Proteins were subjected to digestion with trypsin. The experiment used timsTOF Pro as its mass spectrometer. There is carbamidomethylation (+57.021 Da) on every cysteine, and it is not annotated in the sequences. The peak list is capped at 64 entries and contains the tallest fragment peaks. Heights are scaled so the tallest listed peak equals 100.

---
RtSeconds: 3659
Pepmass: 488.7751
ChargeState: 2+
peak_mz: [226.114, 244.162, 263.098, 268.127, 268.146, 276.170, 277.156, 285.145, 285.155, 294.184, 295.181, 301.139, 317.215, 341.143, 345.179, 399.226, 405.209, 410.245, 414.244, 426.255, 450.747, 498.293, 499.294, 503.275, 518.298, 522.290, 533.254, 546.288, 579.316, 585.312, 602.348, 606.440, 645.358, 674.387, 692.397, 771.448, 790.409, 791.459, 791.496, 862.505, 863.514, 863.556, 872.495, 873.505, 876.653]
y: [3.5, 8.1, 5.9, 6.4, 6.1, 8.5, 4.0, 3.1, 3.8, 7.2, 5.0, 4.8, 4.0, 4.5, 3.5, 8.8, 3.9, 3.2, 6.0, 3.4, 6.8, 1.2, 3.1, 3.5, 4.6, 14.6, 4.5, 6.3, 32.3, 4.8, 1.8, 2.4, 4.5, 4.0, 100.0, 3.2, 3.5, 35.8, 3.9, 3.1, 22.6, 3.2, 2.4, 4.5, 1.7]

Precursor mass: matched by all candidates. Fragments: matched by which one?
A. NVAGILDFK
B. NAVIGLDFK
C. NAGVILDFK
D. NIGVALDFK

NAVIGLDFK (B).

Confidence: 0.99
Identified fragments: [(294.184, "y2"), (522.290, "y4"), (579.316, "y5"), (692.397, "y6"), (791.459, "y7"), (862.505, "y8"), (285.155, "b3"), (276.170, "y2-18"), (277.156, "y2-17"), (674.387, "y6-18"), (268.127, "b3-17"), (399.226, "int(IGLD)")]